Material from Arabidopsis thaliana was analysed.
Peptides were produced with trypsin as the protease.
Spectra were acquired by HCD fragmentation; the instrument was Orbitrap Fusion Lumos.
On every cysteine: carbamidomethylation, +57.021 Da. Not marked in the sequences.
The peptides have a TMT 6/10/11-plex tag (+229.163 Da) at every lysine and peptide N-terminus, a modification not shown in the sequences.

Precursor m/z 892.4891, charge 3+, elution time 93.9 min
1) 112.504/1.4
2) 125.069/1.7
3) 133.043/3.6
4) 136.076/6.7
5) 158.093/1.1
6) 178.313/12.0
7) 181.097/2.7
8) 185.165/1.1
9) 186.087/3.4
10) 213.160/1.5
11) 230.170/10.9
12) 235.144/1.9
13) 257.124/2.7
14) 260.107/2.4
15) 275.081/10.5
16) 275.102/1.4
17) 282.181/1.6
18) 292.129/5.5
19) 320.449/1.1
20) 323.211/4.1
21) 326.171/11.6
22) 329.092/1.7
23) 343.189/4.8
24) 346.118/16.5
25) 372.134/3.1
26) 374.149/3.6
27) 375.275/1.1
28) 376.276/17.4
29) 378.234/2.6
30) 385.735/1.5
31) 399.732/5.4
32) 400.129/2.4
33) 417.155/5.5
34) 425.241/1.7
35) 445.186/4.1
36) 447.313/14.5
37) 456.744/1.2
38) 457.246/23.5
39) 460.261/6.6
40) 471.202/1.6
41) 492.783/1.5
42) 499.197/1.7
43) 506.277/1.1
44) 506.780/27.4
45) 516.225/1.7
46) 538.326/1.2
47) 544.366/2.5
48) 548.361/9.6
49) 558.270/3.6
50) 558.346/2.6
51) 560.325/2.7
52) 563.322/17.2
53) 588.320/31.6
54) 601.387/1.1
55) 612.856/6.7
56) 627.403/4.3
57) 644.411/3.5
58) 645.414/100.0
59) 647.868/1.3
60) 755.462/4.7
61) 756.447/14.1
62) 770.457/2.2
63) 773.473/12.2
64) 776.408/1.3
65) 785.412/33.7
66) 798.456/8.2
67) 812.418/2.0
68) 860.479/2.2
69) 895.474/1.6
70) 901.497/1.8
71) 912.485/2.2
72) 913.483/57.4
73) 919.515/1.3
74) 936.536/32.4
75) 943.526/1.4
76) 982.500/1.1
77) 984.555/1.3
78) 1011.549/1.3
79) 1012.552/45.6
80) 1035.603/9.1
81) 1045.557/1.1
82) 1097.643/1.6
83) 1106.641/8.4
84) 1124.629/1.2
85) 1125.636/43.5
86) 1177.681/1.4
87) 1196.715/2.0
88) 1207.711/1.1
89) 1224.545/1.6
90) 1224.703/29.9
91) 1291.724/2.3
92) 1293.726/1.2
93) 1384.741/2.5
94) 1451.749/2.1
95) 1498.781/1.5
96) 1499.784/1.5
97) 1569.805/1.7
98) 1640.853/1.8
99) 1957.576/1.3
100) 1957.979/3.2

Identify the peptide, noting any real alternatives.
{"TEQPLDVLVCNAAVYQPTAK": "99%"}

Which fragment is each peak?
- immonium C(cam), 133.04
- immonium Y, 136.08
- internal-NA-CO, 158.09
- internal-VL-CO, 185.17
- internal-NA, 186.09
- internal-VL, 213.16
- tag ion, 230.17
- internal-NAA, 257.12
- internal-VC, 260.11
- internal-CN, 275.08
- internal-YQ, 292.13
- y4²⁺, 323.21
- internal-PLD, 326.17
- internal-CNA, 346.12
- internal-VCN, 374.15
- y1, 376.28
- y5-H2O²⁺, 378.23
- internal-CNAA, 417.16
- internal-PLDV, 425.24
- internal-VCNA, 445.19
- y2, 447.31
- b2, 460.26
- internal-PLDVL, 538.33
- y3, 548.36
- a3, 560.33
- b3, 588.32
- y4-H2O, 627.40
- y4, 645.41
- y5-H2O, 755.46
- y5-NH3, 756.45
- a5, 770.46
- y5, 773.47
- b5, 798.46
- b6-H2O, 895.47
- b6, 913.48
- y6-NH3, 919.52
- y6, 936.54
- a7, 984.56
- b7, 1012.55
- y7, 1035.60
- a8, 1097.64
- y8, 1106.64
- b8, 1125.64
- y9, 1177.68
- a9, 1196.72
- b9, 1224.70
- y10, 1291.72
- b10, 1384.74
- y11, 1451.75
- b11, 1498.78
- b11+i, 1499.78
- b12, 1569.81
- b13, 1640.85

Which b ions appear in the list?
b2, b3, b5, b6, b7, b8, b9, b10, b11, b12 and b13.

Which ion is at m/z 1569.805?
What appears at m/z 1569.805 is b12, namely the first 12 residues (TEQPLDVLVCNA), charge 1+.

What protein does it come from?
Protochlorophyllide reductase C, chloroplastic (PORC, O48741), residues 164 to 183 (shared; other genes: 1).

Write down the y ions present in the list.
y1, y2, y3, y4, y5, y6, y7, y8, y9, y10 and y11.